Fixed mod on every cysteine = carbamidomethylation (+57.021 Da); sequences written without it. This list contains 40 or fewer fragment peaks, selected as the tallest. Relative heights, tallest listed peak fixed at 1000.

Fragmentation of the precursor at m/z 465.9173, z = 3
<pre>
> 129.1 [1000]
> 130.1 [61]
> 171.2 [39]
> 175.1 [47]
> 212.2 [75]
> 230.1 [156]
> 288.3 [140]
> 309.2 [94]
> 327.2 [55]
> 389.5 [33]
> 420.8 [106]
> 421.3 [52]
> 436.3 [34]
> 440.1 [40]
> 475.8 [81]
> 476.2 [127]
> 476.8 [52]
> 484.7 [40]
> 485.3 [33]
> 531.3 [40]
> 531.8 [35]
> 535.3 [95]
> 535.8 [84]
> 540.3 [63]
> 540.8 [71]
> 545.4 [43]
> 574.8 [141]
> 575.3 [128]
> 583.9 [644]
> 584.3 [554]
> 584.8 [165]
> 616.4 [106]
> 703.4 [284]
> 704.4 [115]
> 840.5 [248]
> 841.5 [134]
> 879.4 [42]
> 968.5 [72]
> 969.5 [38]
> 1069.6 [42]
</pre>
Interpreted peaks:
- 175.1: y1 +R
- 288.3: y2 +L
- 545.4: y4 +QE
- 616.4: y5 +A
- 703.4: y6 +S
- 840.5: y7 +H
- 420.8: y7^2
- 968.5: y8 +Q
- 484.7: y8^2
- 1069.6: y9 +T
- 535.3: y9^2
- 583.9: y10^2 +P
- 389.5: y10^3
- 230.1: b2 +TK
- 327.2: b3 +P
- 475.8: y8-H2O^2
- 574.8: y10-H2O^2
- 212.2: b2-H2O
- 309.2: b3-H2O
- 704.4: y6 M+1
- 841.5: y7 M+1
- 969.5: y8 M+1
Likeliest peptide: TKPTQHSAQELR (confidence 99%)
PTMs: none
Intensity explained: 52%
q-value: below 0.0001
From protein: CTP synthase (pyrG, A9A2A4)
Species: Nitrosopumilus maritimus
Measured neutral mass: 1394.730 Da
Stretches of unproven order: T1-K2, Q9-E10

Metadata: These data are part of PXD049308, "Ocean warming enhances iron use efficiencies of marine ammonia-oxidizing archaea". Organism(s): Nitrosopumilus maritimus SCM1. Recorded for this sample: strain: SCM1; material: whole cells; medium: trace metal clean medium with 1 mM ammonia. Digestion: trypsin. Recorded on Orbitrap Fusion. The fragment scans are low resolution (about ±0.5 m/z).